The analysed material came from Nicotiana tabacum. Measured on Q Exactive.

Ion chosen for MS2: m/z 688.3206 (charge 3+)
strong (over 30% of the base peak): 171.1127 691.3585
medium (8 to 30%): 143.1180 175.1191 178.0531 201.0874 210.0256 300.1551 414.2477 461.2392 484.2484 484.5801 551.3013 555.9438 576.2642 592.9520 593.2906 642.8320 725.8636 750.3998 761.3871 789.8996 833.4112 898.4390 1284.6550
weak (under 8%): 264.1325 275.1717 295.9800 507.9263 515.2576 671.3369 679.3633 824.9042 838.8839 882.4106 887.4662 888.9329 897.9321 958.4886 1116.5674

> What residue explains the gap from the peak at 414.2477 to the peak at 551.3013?
The spacing of 137.0536 matches histidine (H), whose residue mass is 137.0589.

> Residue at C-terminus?
Arginine [R].

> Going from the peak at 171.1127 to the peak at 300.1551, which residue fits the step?
The peaks are 129.0424 apart, matching glutamate (E) with residue mass 129.0426.

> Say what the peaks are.
175.1191 -> y1 +R, 414.2477 -> y4 +PAA, 551.3013 -> y5 +H, 679.3633 -> y6 +Q, 750.3998 -> y7 +A, 887.4662 -> y8 +H, 958.4886 -> y9 +A, 1116.5674 -> y11 +SA, 1284.6550 -> y13 +PA, 642.8320 -> y13^2+, 691.3585 -> y14^2+ +P, 838.8839 -> y17^2+ +GAS[Phospho], 882.4106 -> y18^2+ +S, 171.1127 -> b2 +VA, 300.1551 -> b3 +E, 725.8636 -> y15-H3PO4^2+, 761.3871 -> y16-H3PO4^2+, 789.8996 -> y17-H3PO4^2+, 833.4112 -> y18-H3PO4^2+, 897.9321 -> y19-H3PO4^2+, 143.1180 -> a2, 201.0874 -> int. AE

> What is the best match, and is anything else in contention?
VAESGAS[Phospho]PPASAAHAQHPAAR
Confidence: secure, 99%

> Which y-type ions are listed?
y1, y4, y5, y6, y7, y8, y9, y11, y13, y14, y17 and y18.

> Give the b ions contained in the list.
b2 and b3.

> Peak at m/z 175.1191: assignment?
Identity of m/z 175.1191: y1 - the last residue (R), charge 1+.